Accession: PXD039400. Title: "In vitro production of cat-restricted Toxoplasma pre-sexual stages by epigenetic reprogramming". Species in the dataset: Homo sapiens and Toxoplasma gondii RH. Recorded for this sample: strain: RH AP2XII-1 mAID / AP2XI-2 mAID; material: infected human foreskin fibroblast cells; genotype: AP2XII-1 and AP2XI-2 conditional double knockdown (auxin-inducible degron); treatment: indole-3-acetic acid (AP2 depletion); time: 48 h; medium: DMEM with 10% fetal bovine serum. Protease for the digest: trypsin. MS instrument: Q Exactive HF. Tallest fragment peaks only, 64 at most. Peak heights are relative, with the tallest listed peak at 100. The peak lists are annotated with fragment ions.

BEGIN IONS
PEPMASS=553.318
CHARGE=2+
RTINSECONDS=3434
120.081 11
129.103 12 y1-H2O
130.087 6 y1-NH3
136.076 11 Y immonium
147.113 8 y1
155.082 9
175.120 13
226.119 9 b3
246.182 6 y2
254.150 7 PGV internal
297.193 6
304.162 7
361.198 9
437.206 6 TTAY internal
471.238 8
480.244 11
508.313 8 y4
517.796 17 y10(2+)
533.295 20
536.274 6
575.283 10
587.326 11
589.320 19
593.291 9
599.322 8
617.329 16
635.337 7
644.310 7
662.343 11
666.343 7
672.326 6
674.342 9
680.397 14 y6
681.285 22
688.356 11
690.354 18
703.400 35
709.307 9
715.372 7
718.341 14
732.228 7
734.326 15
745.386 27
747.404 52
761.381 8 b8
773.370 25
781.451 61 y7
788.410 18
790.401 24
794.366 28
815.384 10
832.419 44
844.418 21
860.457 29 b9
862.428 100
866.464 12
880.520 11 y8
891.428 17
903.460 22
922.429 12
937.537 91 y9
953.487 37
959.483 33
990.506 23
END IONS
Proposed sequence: APGVTTAYVVK
Probability: 0.99
Lower-ranked matches: none found
Chemical formula: C51H84N12O15
Explained intensity: 26%
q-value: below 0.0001
Source protein: CASC3/barentsz eIF4AIII-binding protein (BN1205_025930, B6KJ68)
Protein positions: 335-345
Species: Toxoplasma gondii
Observed mass: 1104.621 Da
Order not fixed by the main ion series: T6-A7